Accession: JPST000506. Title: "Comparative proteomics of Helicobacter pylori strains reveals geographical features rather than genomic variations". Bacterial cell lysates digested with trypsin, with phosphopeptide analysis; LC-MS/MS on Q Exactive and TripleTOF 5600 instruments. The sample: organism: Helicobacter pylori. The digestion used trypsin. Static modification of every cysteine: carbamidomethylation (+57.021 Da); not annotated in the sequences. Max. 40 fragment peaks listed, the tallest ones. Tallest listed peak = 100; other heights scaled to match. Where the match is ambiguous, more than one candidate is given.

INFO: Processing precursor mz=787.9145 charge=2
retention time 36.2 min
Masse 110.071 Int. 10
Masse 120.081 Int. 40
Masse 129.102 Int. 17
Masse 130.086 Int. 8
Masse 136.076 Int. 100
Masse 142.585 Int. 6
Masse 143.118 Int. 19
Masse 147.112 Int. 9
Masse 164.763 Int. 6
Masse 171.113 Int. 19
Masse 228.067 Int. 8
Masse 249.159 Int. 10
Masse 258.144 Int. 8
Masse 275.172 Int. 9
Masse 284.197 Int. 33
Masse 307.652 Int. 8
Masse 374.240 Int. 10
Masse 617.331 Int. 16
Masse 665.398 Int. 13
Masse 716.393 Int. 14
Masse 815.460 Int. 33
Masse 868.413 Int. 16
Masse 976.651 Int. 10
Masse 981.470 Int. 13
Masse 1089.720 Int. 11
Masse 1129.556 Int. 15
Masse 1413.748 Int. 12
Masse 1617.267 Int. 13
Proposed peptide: GILYFLNQSYTQK (high, 90%)
Mods: none
Elemental formula: C74H111N17O21
Calculated mass: 1573.8140 Da
Explained intensity: 57%
Neutral mass: 1573.814 Da
Peak annotations:
  120.081 immonium F
  129.102 y1-H2O+
  130.086 y1-NH3+
  136.076 immonium Y
  143.118 a2+
  147.112 y1+
  171.113 b2+
  258.144 y2-NH3+
  275.172 y2+
  284.197 b3+
  868.413 y7+